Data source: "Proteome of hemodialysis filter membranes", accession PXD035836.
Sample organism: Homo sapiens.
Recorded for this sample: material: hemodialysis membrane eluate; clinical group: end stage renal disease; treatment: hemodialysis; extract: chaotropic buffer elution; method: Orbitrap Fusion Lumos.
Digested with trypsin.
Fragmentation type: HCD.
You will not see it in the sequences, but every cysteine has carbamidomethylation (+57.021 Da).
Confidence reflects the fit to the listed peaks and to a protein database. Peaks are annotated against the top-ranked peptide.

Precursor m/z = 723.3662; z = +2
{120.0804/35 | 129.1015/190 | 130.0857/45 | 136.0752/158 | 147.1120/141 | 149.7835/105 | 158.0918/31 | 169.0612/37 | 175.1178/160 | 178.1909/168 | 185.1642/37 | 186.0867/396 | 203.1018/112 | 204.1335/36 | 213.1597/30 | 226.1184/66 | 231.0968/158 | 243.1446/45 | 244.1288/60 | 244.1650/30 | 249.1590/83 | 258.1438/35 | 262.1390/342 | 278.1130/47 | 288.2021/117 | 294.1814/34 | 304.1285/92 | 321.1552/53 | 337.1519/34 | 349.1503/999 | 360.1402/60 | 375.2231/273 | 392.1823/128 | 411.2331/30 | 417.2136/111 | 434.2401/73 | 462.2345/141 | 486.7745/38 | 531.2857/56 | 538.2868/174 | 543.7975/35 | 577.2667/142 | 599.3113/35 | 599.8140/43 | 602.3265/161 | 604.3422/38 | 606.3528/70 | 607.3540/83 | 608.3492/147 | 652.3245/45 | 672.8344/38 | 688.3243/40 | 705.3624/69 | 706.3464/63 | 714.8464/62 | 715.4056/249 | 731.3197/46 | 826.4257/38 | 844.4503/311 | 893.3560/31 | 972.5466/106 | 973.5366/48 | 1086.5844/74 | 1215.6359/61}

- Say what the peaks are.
  y7 844.4503
y6 715.4056
y5 602.3265
y1 175.1178
b2 231.0968
y2 288.2021
a2 203.1018
y8 972.5466
y9 1086.5844
precursor-NH3²⁺ 714.8464
y10 1215.6359
b3 360.1402
y4 531.2857
b6 731.3197
y10-NH3²⁺ 599.8140
y8²⁺ 486.7745
y11²⁺ 672.8344
y9²⁺ 543.7975
y10-H2O²⁺ 599.3113
y1-NH3 158.0918

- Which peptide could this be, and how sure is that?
  TEENKELANELR
Probability: 99%